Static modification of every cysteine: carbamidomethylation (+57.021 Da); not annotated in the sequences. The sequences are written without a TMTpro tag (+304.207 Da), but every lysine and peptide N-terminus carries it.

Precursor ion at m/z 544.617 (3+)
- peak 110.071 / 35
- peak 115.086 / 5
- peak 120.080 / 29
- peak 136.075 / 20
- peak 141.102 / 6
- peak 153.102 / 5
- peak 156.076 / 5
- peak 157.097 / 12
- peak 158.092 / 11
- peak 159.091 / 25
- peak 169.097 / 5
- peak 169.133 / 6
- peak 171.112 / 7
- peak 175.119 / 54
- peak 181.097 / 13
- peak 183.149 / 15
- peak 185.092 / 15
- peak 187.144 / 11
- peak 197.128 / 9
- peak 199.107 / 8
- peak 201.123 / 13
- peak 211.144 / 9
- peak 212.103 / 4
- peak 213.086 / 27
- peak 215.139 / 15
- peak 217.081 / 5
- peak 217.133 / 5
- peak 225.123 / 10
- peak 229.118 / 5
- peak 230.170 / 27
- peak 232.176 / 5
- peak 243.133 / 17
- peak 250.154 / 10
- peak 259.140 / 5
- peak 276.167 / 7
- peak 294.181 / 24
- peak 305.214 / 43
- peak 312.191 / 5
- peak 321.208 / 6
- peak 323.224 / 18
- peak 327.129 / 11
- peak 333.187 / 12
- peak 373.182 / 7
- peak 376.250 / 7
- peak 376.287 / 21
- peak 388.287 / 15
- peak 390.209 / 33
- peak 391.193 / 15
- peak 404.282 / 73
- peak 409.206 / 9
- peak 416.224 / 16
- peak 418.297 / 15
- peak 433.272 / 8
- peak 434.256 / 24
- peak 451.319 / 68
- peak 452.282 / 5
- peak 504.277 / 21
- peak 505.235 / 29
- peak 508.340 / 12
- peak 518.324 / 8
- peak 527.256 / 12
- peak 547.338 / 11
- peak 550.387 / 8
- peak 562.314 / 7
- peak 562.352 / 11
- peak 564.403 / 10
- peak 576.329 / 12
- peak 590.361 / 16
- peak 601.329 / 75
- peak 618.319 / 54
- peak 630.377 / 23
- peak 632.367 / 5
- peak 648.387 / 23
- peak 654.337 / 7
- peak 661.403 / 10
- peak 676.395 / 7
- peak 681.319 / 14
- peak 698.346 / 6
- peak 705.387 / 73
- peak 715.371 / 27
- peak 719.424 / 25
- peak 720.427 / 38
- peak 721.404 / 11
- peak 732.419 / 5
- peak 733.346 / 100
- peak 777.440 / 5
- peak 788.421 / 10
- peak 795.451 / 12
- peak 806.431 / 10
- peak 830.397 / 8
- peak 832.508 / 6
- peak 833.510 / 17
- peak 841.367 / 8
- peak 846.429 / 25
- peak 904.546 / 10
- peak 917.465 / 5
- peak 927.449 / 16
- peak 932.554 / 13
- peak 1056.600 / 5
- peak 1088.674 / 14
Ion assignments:
158.092 y1-NH3
159.091 imm(W)
175.119 y1
294.181 PLT-H2O internal
305.214 tag ion
312.191 PLT internal
327.129 PDN internal
373.182 y3-H2O
376.287 a1
391.193 y3
404.282 b1
504.277 y4
590.361 b2
601.329 y5
698.346 y6-NH3
705.387 b3
715.371 y6
830.397 y7
917.465 b5
927.449 y8
Proposed peptide: VWDPDNPLTDR - 0.99
Mods: only the fixed ones | Calculated monoisotopic mass: 1630.8276 Da | Intensity explained: 31% | Backbone bonds with an ion: 9 of 10 | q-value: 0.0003 | Protein match: Metastasis-associated protein MTA2 (Mta2, Q9R190) | Protein's organism: Mus musculus | Residues whose order the peaks leave open: T9-D10

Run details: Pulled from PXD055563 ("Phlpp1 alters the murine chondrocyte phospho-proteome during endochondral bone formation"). Sample from Mus musculus. The sample: material: chondrocytes; extract: total protein (unenriched); fraction: 10. Protease: trypsin. The instrument used was Orbitrap Fusion Lumos.